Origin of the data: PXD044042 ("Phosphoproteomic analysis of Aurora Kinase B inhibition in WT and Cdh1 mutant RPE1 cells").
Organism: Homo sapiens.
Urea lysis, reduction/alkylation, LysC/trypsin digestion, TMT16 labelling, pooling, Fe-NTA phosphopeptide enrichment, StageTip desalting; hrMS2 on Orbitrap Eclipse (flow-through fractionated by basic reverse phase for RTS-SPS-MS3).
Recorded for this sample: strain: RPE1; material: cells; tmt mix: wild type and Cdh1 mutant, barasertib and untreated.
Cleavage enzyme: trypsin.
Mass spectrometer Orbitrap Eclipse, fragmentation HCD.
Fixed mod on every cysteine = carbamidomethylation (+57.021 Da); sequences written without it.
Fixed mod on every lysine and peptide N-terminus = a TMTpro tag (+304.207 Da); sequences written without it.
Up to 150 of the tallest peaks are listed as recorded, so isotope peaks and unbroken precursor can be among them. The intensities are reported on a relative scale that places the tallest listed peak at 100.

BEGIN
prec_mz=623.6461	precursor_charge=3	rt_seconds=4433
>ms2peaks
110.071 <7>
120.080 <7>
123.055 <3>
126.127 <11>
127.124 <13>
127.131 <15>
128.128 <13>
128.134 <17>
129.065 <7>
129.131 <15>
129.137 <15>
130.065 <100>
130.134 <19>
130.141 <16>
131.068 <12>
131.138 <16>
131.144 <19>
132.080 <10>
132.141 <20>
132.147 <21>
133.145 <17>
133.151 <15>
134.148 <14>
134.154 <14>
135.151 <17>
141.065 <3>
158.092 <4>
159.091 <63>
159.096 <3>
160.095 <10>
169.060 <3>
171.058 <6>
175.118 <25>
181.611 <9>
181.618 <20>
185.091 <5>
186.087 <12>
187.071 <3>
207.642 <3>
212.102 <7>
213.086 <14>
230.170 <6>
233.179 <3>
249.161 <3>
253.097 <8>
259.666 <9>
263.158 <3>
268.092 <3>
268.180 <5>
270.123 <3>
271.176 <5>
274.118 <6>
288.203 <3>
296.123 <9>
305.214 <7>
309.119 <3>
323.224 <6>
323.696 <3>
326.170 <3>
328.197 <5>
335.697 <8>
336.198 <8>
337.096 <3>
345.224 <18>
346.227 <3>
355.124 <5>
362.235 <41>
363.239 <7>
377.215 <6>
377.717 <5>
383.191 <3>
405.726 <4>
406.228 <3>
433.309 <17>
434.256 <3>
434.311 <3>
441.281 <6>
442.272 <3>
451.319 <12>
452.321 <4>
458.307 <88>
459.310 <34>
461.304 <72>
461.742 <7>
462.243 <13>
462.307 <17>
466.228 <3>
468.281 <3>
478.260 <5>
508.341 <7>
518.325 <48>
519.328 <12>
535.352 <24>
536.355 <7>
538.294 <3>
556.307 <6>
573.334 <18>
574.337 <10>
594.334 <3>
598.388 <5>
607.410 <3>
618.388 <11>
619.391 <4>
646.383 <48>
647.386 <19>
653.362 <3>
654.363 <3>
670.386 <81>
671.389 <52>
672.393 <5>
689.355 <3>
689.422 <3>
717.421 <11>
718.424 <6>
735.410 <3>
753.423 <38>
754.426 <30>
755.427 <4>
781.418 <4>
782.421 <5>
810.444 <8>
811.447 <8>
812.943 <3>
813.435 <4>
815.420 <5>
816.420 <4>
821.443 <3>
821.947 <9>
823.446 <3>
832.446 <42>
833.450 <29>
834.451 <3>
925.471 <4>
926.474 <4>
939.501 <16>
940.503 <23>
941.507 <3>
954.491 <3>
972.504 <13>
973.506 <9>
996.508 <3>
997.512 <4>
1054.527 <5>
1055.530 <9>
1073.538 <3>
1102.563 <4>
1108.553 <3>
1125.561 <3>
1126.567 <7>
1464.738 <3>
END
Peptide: GVGQADWT[Phospho]PDLGLR
Probability correct: 99%
Chemical formula: C73[13C]7H127N20[15N]2O27P | Calculated monoisotopic mass: 1867.9154 Da | Matched intensity: 70% | Backbone bonds with an ion: 12 of 13 | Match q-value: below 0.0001 | Taxon: Homo sapiens | Stretches of unproven order: W7-T8
Fragment ions: 126.127 reporter, 127.124 reporter, 127.131 reporter, 128.128 reporter, 128.134 reporter, 129.131 reporter, 129.137 reporter, 130.134 reporter, 130.141 reporter, 131.138 reporter, 131.144 reporter, 132.141 reporter, 132.147 reporter, 133.145 reporter, 133.151 reporter, 134.148 reporter, 134.154 reporter, 135.151 reporter, 158.092 y1-NH3+, 159.091 imm W, 160.095 imm W isotope, 175.118 y1+, 185.091 PD-CO internal, 186.087 GQ internal, 187.071 AD internal, 213.086 PD internal, 271.176 y2-NH3+, 288.203 y2+, 305.214 intact tag, 326.170 PDL internal, 328.197 y3-NH3+, 335.697 y6++, 345.224 y3+, 346.227 y3+ isotope, 362.235 b1+, 363.239 b1+ isotope, 377.215 y7-H3PO4++, 377.717 y7-H3PO4++ isotope, 383.191 PDLG internal, 433.309 a2+, 434.311 a2+ isotope, 441.281 y4-NH3+, 458.307 y4+, 459.310 y4+ isotope, 461.304 b2+, 462.307 b2+ isotope, 518.325 b3+, 519.328 b3+ isotope, 556.307 y5-NH3+, 573.334 y5+, 574.337 y5+ isotope, 618.388 a4+, 619.391 a4+ isotope, 646.383 b4+, 647.386 b4+ isotope, 653.362 y6-NH3+, 670.386 y6+, 671.389 y6+ isotope, 672.393 y6+ 2nd isotope, 689.422 a5+, 717.421 b5+, 718.424 b5+ isotope, 753.423 y7-H3PO4+, 754.426 y7-H3PO4+ isotope, 755.427 y7-H3PO4+ 2nd isotope, 815.420 b6-NH3+, 816.420 b6-NH3+ isotope, 832.446 b6+, 833.450 b6+ isotope, 834.451 b6+ 2nd isotope, 939.501 y8-H3PO4+, 1054.527 y9-H3PO4+, 1125.561 y10-H3PO4+